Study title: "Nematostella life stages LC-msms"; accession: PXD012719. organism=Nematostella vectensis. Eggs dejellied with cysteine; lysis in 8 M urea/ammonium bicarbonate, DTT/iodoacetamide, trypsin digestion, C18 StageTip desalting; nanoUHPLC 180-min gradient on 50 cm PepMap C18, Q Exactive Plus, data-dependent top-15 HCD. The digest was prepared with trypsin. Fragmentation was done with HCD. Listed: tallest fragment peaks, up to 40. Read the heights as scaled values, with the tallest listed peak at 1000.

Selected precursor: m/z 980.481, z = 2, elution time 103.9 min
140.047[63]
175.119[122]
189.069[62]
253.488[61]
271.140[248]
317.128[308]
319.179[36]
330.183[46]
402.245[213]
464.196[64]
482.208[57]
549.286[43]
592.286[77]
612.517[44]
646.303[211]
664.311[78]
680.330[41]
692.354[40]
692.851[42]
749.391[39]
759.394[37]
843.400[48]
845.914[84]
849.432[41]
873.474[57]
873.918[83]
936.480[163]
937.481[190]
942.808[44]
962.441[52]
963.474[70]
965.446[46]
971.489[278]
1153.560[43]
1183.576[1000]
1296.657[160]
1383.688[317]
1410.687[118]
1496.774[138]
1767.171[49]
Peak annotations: 175.119 y1 +R | 402.245 y3 +NL | 680.330 y5 +YD | 843.400 y6 +Y | 971.489 y7 +K | 1183.576 y9 +PD | 592.286 y9^2+ | 1296.657 y10 +I | 1383.688 y11 +S | 692.354 y11^2+ | 1496.774 y12 +L | 189.069 b2 +GM | 317.128 b3 +Q | 464.196 b4 +F | 664.311 b6 +LS | 646.303 b6-H2O | 692.851 y11^2+ M+1
Likeliest peptide: GMQFLSIPDKYYDNLR
Confidence: high
Mods: none
Chemical formula: C89H134N22O26S
Calculated monoisotopic mass: 1958.9560 Da
Protein match: HNF-HNF class homeobox protein (Q0ZRG4)
Position in protein: 777-792
Taxon: Nematostella vectensis
Neutral mass: 1958.947 Da